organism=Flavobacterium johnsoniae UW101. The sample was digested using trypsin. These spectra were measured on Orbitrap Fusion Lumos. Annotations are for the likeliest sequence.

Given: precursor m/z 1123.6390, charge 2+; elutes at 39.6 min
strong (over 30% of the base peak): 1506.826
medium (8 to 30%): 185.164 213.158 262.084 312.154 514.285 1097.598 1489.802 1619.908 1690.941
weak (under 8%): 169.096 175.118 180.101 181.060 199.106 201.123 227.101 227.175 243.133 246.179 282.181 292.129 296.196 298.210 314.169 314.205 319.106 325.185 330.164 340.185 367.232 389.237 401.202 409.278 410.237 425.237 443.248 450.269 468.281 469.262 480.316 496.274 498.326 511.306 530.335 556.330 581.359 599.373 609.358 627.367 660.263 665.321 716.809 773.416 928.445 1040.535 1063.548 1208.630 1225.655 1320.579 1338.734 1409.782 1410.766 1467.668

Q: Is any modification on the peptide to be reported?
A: None.

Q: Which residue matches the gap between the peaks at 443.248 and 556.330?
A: Delta = 113.082; match: leucine or isoleucine (L/I) (residue mass 113.084).

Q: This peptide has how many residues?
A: It has 20 residues.

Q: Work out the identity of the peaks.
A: y_13 at 1506.826 | y_9 at 1097.598 | b_3-H2O at 312.154 | y_15 at 1690.941 | y_14 at 1619.908 | y_13-NH3 at 1489.802 | b_3 at 330.164 | b_4-H2O at 425.237 | int. SLL at 314.205 | b_6 at 627.367 | b_4 at 443.248 | y_1 at 175.118 | y_10 at 1225.655 | b_6-H2O at 609.358 | a_6 at 599.373 | b_5 at 556.330 | y_11 at 1338.734 | int. PAIQ at 410.237 | int. SLL-H2O at 296.196 | int. LL at 227.175 | y_10-NH3 at 1208.630 | int. PA at 169.096 | int. AIP at 282.181 | int. QPV at 325.185 | int. SL at 201.123 | int. LLA at 298.210 | y_12 at 1409.782 | y_6 at 773.416 | y_4 at 530.335

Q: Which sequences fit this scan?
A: ESLLLAIPAIQPVQNENLKR
Reliability: 0.99
Competing matches: none in contention